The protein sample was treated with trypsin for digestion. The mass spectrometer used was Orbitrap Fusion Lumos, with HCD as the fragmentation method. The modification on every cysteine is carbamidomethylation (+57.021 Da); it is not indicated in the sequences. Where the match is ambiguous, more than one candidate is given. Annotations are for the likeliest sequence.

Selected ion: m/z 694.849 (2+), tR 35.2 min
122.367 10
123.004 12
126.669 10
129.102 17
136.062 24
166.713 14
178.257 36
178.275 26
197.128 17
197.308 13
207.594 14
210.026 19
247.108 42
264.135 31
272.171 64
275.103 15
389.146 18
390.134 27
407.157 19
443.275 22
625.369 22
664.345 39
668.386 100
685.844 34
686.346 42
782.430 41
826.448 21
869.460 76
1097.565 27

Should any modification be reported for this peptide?
Yes, record carbamylation on K9.

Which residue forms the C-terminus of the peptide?
R, that is, arginine.

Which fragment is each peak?
272.171,y2 +PR
443.275,y3 +K[Carbamyl]
668.386,y5 +PQ
782.430,y6 +N
869.460,y7 +S
1097.565,y9 +DI
407.157,b3 +QYD
275.103,b2-NH3
389.146,b3-H2O
390.134,b3-NH3
264.135,a2
685.844,precursor-H2O 2+
686.346,precursor-NH3 2+

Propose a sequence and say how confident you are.
QYDISNPQK[Carbamyl]PR
Probability: 90%

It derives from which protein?
Selenium-binding protein 2 (Selenbp2, Q63836), residues 334 to 344; number of other genes with the same peptide: 1.

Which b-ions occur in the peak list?
b3.

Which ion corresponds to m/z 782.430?
The ion at m/z 782.430 is y6, corresponding to the last 6 residues (NPQKPR), charge 1+.

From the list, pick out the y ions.
y2, y3, y5, y6, y7 and y9.